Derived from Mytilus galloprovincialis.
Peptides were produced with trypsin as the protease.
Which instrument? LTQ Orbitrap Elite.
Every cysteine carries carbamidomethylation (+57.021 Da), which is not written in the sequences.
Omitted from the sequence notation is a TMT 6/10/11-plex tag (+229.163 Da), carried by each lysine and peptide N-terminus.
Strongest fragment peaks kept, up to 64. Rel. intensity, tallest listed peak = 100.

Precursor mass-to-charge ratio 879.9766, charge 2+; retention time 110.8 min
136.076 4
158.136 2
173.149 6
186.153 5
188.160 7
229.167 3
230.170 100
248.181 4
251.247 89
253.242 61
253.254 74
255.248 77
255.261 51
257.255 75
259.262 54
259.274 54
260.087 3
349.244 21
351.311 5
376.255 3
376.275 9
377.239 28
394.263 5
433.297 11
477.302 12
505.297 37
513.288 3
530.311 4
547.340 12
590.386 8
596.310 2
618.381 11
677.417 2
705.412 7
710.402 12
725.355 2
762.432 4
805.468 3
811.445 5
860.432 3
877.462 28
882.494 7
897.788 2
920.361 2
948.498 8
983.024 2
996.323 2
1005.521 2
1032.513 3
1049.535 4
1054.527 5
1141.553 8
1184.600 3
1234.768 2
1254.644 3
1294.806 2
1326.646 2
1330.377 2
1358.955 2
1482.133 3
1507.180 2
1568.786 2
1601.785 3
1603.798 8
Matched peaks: 136.076 is imm(Y); 230.170 is tag ion; 260.087 is internal-SGD; 349.244 is a1; 376.275 is y1; 377.239 is b1; 433.297 is y2; 477.302 is a2; 505.297 is b2; 530.311 is y3-NH3; 547.340 is y3; 590.386 is a3; 618.381 is b3; 677.417 is a4; 705.412 is b4; 710.402 is y4; 762.432 is b5; 811.445 is y5; 860.432 is b6-NH3; 877.462 is b6; 882.494 is y6; 948.498 is b7; 1032.513 is b8-NH3; 1049.535 is b8; 1054.527 is y8; 1141.553 is y9; 1254.644 is y10; 1326.646 is b10
Candidate: FQLSGDATYNGK [near certain]
Chemical formula: C73[13C]8H125N17[15N]2O24; Share of listed intensity explained: 37%; Bond coverage: 11 of 11; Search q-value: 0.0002; Precursor neutral mass: 1757.939 Da